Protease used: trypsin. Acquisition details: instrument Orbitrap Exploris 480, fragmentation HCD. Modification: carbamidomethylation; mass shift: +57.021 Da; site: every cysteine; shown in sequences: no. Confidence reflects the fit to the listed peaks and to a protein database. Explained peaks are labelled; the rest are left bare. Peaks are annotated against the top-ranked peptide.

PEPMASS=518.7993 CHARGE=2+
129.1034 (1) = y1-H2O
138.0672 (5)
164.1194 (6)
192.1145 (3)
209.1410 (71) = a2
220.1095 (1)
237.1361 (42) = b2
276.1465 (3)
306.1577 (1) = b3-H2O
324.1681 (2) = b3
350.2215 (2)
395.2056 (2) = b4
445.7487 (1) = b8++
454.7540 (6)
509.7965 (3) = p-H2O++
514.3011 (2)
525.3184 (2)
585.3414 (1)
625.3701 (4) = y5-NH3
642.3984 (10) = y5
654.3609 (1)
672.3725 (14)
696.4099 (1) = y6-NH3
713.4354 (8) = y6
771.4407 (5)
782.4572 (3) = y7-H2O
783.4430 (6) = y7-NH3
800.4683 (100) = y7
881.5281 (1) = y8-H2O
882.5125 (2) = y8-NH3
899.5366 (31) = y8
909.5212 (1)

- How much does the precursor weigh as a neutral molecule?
  Using (m/z − 1.00728) × 2, the mass is 1035.584 Da.

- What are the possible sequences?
  * HVSAPLREK (near certain, 99%)

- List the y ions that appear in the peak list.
  y5, y6, y7 and y8.

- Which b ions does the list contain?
  b2, b3, b4 and b8.

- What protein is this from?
  Kinesin-like protein KIF20B isoform X1 (LOC113499871, A0A7E5W7P1), residues 210 to 218.